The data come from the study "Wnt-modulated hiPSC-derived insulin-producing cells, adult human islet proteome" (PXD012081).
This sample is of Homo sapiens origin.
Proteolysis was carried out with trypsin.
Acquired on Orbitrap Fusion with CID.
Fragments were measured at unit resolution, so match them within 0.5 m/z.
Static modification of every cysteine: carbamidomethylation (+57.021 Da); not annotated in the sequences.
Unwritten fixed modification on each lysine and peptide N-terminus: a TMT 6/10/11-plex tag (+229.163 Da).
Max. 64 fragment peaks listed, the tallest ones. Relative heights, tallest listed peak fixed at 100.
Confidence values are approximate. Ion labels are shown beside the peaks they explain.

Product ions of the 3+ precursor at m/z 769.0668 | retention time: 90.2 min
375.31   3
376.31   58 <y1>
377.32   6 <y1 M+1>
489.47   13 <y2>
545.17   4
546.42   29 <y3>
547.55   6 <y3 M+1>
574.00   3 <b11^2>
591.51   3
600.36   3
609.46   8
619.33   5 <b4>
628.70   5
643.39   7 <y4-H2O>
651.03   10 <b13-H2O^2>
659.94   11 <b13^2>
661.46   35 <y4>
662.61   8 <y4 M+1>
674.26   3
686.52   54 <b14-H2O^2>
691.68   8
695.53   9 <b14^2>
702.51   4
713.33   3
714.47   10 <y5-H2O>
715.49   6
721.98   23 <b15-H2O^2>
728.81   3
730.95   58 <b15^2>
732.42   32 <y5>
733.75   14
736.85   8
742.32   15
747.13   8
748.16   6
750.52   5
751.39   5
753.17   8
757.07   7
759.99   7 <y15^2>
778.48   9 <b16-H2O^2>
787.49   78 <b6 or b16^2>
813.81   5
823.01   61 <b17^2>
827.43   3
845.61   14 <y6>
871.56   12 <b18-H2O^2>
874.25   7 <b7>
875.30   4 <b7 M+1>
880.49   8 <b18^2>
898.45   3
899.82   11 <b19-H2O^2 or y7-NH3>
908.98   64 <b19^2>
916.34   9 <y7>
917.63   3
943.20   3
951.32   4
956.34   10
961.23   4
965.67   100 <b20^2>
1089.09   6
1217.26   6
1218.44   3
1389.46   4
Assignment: DCGGPASSGAGATAALADGLK
Certainty: firm
Calculated monoisotopic mass: 2304.1786 Da
Precursor mass error: +0.0 ppm
Explained intensity: 80%
Bonds covered: 12 of 20
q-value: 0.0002
From protein: Zinc finger protein 608 (ZNF608, Q9ULD9)
Position in protein: 64-84
Observed mass: 2304.179 Da
Residues whose order the peaks leave open: D1-G4, P5-A6, S8-G11, A12-T13